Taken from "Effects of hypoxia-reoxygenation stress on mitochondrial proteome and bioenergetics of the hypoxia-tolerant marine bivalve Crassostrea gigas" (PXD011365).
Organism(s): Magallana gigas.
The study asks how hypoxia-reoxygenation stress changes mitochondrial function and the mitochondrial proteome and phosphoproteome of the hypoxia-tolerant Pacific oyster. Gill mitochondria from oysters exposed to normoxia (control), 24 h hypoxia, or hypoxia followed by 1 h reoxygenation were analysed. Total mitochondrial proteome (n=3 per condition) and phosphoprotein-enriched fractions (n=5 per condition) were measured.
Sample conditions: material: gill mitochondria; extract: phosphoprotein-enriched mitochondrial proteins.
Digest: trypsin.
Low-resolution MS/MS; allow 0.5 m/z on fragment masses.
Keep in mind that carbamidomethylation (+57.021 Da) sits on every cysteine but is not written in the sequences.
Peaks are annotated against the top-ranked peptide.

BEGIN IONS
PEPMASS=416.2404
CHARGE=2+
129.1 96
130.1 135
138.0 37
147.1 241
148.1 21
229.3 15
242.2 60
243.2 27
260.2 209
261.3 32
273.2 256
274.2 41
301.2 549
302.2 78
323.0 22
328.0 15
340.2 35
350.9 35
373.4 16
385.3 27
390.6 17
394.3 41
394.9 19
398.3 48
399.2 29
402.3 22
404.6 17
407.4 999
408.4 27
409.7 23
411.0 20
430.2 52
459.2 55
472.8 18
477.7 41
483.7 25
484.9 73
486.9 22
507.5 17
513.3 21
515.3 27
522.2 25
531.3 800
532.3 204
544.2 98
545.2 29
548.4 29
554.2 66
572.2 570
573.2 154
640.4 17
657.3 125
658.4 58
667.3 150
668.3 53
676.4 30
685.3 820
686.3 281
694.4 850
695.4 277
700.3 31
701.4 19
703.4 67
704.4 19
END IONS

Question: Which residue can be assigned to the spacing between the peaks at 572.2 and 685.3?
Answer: Observed 113.1, residue mass 113.1, matched to leucine or isoleucine (L/I).

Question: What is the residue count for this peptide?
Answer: 7 amino acid residues.

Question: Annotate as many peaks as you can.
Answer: y1 +K at 147.1; y2 +L at 260.2; y4 +GI at 430.2; y5 +T at 531.3; y6 +Y at 694.4; b2 +HY at 301.2; b4 +TG at 459.2; b5 +I at 572.2; b6 +L at 685.3; y1-18 at 129.1; y1-17 at 130.1; y2-18 at 242.2; y5-18 at 513.3; y6-18 at 676.4; b5-18 at 554.2; b6-18 at 667.3; a2 at 273.2; a6 at 657.3; precursor-18^2 at 407.4; y5 13C at 532.3; b5 13C at 573.2; b6-18 13C at 668.3; b6 13C at 686.3; y6 13C at 695.4

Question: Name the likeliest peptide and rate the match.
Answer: HYTGILK
How sure: 0.99

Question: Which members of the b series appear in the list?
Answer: b2, b4, b5 and b6.

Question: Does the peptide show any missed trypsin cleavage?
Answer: It has none.